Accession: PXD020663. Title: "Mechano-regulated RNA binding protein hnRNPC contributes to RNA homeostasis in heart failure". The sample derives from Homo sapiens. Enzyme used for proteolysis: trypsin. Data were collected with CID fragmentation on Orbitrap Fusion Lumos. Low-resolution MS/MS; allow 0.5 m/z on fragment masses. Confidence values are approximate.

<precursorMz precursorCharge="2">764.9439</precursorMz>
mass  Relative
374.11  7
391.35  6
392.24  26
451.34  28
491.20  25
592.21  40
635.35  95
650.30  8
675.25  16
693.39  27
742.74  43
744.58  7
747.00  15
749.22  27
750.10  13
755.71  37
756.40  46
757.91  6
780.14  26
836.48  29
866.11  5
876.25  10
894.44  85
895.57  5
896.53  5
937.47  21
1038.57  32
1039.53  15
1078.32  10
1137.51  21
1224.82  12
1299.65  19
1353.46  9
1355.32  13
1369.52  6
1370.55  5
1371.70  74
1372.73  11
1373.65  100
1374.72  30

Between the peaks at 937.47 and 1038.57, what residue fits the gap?
Between the peaks lies a gap of 101.10, matching threonine (T), for which the residue mass is 101.05.

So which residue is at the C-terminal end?
K (lysine).

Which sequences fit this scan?
(tmtpro)-SVTTSNPSK(tmtpro) [99%]

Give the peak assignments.
392.24 b(1)+ | 451.34 y(1)+ | 491.20 b(2)+ | 592.21 b(3)+ | 635.35 y(3)+ | 693.39 b(4)+ | 755.71 p-H2O++ | 836.48 y(5)+ | 894.44 b(6)+ | 895.57 b(6)+ M+1 | 937.47 y(6)+ | 1038.57 y(7)+ | 1039.53 y(7)+ M+1 | 1137.51 y(8)+

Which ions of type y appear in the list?
y1, y3, y5, y6, y7 and y8.

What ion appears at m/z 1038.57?
mz=1038.57; ion=y(7)+; description=the last 7 residues (TTSNPSK), charge 1+

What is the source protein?
Cysteine and glycine-rich protein 3 (CSRP3, P50461), residues 101 to 109.

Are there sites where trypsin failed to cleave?
No site was missed.